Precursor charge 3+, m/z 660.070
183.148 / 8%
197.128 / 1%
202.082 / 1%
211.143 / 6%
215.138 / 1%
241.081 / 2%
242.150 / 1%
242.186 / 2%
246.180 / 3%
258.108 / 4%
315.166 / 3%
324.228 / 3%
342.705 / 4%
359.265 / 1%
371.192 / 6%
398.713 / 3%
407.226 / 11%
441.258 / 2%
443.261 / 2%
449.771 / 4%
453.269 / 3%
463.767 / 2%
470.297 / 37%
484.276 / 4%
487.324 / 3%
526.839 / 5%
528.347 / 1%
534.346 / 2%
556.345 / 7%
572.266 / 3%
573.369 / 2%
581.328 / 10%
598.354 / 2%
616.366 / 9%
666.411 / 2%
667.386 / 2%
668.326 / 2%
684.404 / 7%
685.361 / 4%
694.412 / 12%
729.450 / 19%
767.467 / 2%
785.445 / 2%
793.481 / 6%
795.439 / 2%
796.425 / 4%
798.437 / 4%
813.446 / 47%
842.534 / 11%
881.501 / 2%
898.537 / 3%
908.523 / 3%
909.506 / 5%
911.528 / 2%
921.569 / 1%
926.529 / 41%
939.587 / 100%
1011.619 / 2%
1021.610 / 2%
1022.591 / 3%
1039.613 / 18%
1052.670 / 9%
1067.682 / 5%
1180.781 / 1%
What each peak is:
  246.180 y2
  359.265 y3
  487.324 y4
  616.366 y5
  729.450 y6
  842.534 y7
  939.587 y8
  470.297 y8++
  1052.670 y9
  526.839 y9++
  242.186 b2
  443.261 b4
  556.345 b5
  684.404 b6
  342.705 b6++
  813.446 b7
  407.226 b7++
  926.529 b8
  463.767 b8++
  1039.613 b9
  598.354 y5-H2O
  921.569 y8-H2O
  795.439 b7-H2O
  796.425 b7-NH3
  398.713 b7-NH3++
  908.523 b8-H2O
  909.506 b8-NH3
  1021.610 b9-H2O
  1022.591 b9-NH3
  528.347 a5
  785.445 a7
  898.537 a8
  1011.619 a9
  183.148 int(LP-CO)
  202.082 int(SN)
  211.143 int(LP)
  242.150 int(IQ)
  258.108 int(QE)
  315.166 int(ISN)
  324.228 int(ILP)
  371.192 int(IQE)
  453.269 int(EILP)
  484.276 int(IQEI)
  581.328 int(PLLEQ)
  694.412 int(PLLEQI)
Candidates: {"KISNIQEILPLLEQIVK": 0.99}
PTMs: none | Formula: C91H160N22O26 | Matched intensity: 90% | Backbone bonds with an ion: 13 of 16 | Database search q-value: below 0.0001

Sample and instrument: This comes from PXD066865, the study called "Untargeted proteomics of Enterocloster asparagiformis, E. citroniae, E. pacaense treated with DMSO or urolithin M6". Anaerobic cultures treated 4 h with 50 µM urolithin M6 or DMSO; cells pelleted, PBS-washed, sonicated in Tris/NaCl lysis buffer with protease inhibitors; soluble proteins analysed by untargeted LC-MS/MS on an Orbitrap Fusion. The sample: material: cell lysate; treatment: vehicle (DMSO); time: 4 h. Digestion: trypsin. The peptides were measured on Orbitrap Fusion.